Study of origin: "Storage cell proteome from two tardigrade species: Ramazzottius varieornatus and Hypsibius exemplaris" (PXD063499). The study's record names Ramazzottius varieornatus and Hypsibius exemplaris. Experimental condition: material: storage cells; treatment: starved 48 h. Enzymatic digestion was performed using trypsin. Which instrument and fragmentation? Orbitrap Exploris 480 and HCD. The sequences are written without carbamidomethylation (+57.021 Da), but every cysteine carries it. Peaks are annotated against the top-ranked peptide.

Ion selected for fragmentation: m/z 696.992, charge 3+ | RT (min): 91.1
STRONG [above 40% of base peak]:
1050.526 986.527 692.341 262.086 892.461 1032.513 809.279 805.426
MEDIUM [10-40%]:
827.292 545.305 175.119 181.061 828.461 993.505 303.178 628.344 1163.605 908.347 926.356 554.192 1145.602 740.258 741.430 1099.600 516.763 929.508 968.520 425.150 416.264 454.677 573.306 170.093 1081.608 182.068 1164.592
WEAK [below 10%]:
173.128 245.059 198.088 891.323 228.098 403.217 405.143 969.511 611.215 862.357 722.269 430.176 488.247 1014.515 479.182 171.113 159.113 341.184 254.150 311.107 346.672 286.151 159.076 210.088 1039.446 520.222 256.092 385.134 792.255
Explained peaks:
- y(1), 175.119
- y(2), 303.178
- y(3), 416.264
- y(4), 545.305
- y(5), 692.341
- y(5) 2+, 346.672
- y(6), 805.426
- y(6) 2+, 403.217
- y(7), 892.461
- y(8), 993.505
- y(9), 1050.526
- y(10), 1163.605
- b(2), 262.086
- b(3), 425.150
- b(4), 554.192
- b(5), 611.215
- b(6), 740.258
- b(7), 827.292
- b(8), 926.356
- b(9), 1039.446
- y(2)-NH3, 286.151
- y(5)-CH4SO, 628.344
- y(6)-CH4SO, 741.430
- y(7)-CH4SO, 828.461
- y(8)-CH4SO, 929.508
- y(8)-H2O 2+, 488.247
- y(9)-CH4SO, 986.527
- y(9)-H2O, 1032.513
- y(9)-H2O 2+, 516.763
- y(10)-H2O, 1145.602
- y(10)-H2O 2+, 573.306
- b(2)-CH4SO, 198.088
- b(2)-NH3, 245.059
- b(7)-H2O, 809.279
- b(8)-CH4SO, 862.357
- b(8)-H2O, 908.347
- GT internal, 159.076
- LG internal, 171.113
- M[+15.9949]Y internal, 311.107
- YEGE internal, 479.182
Proposed peptide: NM[+15.9949]YEGESVLGTSLM[+15.9949]EIQR (very high, 99%)
PTMs: oxidation on M2 and oxidation on M14
Chemical formula: C86H141N23O33S2
Matched intensity: 81%
Taxon: Ramazzottius varieornatus
Observed mass: 2087.954 Da
Stretches of unproven order: N1-M2